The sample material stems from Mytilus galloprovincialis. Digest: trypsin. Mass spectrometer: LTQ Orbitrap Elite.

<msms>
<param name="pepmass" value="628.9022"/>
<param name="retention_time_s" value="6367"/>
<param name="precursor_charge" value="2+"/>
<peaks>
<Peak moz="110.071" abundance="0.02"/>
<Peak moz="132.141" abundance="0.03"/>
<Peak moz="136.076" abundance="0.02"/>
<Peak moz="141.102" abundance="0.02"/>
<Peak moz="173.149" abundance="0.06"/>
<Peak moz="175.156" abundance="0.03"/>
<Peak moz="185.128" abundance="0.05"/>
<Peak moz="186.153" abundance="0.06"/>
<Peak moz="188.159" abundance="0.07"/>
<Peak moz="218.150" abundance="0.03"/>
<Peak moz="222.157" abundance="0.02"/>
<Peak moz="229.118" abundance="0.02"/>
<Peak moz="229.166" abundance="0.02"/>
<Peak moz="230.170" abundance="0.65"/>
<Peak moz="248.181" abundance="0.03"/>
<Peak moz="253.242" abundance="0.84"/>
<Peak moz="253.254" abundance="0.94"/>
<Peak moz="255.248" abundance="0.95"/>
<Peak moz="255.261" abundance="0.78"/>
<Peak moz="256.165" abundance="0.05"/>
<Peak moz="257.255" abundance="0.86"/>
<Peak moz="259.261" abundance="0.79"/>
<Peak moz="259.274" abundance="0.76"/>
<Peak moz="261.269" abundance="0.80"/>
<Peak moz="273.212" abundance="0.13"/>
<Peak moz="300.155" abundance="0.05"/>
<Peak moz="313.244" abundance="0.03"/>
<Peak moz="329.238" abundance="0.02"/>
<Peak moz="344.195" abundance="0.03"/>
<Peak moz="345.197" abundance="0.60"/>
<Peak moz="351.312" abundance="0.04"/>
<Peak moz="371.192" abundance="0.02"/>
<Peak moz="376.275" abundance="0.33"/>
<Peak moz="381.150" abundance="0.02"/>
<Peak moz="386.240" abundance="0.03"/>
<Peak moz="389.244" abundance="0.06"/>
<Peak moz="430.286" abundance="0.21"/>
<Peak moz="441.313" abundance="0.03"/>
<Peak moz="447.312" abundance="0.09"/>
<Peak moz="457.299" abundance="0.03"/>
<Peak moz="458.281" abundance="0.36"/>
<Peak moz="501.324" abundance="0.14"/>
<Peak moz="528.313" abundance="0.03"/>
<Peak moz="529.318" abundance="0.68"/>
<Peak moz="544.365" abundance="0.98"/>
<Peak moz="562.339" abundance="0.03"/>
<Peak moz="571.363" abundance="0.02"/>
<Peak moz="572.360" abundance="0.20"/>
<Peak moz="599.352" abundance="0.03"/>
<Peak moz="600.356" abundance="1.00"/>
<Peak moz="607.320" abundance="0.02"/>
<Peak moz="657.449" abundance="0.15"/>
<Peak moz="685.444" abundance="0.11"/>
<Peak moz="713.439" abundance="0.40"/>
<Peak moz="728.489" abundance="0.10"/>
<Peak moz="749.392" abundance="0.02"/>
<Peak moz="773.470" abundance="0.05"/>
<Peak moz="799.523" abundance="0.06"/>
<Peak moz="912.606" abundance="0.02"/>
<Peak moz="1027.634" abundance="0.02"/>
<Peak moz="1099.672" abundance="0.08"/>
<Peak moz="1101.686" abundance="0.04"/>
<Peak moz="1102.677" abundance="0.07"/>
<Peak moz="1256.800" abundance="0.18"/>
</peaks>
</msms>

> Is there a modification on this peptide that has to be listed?
Yes, the following: a TMT 6/10/11-plex tag on the N-terminus and a TMT 6/10/11-plex tag on K8.

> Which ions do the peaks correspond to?
y1 at 376.28 | y2 at 447.31 | y3 at 544.37 | y4 at 657.45 | y5 at 728.49 | y6 at 799.52 | y7 at 912.61 | b1 at 345.20 | b2 at 458.28 | b3 at 529.32 | b4 at 600.36 | b5 at 713.44 | a2 at 430.29 | a3 at 501.32 | a4 at 572.36 | a5 at 685.44 | parent at 1256.80 | internal-LAA at 256.17 | tag ion at 230.17

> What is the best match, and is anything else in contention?
(tmt)-DLAALPAK(tmt)
Match confidence: secure

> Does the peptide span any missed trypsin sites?
None present.

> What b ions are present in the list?
b1, b2, b3, b4 and b5.

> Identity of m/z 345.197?
The peak at m/z 345.197 is b1: the first residue (D), charge 1+.